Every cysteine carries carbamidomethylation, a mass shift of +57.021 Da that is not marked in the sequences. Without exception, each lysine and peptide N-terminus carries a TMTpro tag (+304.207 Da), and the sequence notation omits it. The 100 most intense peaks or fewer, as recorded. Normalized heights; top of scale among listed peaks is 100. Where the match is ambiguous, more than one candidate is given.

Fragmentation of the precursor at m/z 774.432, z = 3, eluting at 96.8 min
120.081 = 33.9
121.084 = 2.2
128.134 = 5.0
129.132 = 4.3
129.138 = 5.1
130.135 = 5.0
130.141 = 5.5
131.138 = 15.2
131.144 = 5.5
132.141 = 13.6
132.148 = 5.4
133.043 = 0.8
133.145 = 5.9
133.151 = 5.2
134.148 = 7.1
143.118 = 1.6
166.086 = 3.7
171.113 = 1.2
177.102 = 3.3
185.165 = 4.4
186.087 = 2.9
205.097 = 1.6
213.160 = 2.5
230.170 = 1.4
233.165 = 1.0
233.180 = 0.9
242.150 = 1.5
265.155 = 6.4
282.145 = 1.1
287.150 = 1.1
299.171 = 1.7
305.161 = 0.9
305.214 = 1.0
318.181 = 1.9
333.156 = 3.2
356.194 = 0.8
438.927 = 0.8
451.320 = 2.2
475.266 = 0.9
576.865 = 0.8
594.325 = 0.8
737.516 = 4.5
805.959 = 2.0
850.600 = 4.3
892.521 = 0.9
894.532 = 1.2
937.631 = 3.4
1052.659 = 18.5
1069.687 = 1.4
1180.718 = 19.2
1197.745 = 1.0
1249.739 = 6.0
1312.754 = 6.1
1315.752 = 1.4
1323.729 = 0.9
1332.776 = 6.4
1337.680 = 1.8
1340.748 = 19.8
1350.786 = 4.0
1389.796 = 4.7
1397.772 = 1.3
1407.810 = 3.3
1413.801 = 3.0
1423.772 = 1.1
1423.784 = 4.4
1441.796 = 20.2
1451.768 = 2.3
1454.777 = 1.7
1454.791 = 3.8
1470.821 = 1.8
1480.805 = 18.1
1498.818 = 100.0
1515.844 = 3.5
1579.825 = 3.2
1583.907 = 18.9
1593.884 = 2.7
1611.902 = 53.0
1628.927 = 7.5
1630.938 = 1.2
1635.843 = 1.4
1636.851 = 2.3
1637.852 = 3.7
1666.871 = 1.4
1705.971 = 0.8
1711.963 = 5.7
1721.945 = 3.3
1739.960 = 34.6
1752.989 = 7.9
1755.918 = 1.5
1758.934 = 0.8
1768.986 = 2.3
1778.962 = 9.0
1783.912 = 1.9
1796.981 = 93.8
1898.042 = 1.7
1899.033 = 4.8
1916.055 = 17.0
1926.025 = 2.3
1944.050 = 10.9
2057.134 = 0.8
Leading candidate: KLSDQCTGLQGFLVF, 99%
Explained intensity: 86% | Bonds covered: 14 of 14 | Protein: Tubulin alpha-4A chain (Tuba4a, Q5XIF6) | Location: 124-138 | Precursor neutral mass: 2320.274 Da | Termini: one end was not made by the enzyme | Order not fixed by the main ion series: none
Matched peaks:
120.081 imm. F
121.084 imm. F+i
128.134 reporter
129.132 reporter
129.138 reporter
130.135 reporter
130.141 reporter
131.138 reporter
131.144 reporter
132.141 reporter
132.148 reporter
133.043 imm. C(cam)
133.145 reporter
133.151 reporter
134.148 reporter
143.118 internal GL-CO
166.086 y1
171.113 internal GL
177.102 internal GF-CO
185.165 internal LV-CO
186.087 internal QG
205.097 internal GF
213.160 internal LV
242.150 internal LQ
265.155 y2
299.171 internal GLQ
305.214 whole tag
318.181 internal GFL
333.156 internal QGF
356.194 internal GLQG
737.516 b1
850.600 b2
937.631 b3
1052.659 b4
1180.718 b5
1312.754 a6
1323.729 b6-NH3
1340.748 b6
1413.801 a7
1423.784 b7-H2O
1441.796 b7
1470.821 a8
1480.805 b8-H2O
1498.818 b8
1583.907 a9
1593.884 b9-H2O
1611.902 b9
1711.963 a10
1721.945 b10-H2O
1739.960 b10
1768.986 a11
1778.962 b11-H2O
1796.981 b11
1916.055 a12
1926.025 b12-H2O
1944.050 b12
2057.134 b13

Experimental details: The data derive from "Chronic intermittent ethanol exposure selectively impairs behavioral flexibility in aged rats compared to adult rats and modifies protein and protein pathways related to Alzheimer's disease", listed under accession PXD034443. Source species: Rattus norvegicus. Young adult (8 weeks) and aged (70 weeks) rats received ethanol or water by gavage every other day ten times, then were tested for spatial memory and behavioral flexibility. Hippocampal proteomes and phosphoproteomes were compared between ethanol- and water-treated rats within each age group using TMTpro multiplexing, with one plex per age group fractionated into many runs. Recorded for this sample: material: hippocampus; time: aged (70 weeks old at start); tmt mix: ethanol gavage and water gavage rats; fraction: 5. Protein digestion was performed with trypsin. What were the spectra measured on? Q Exactive HF.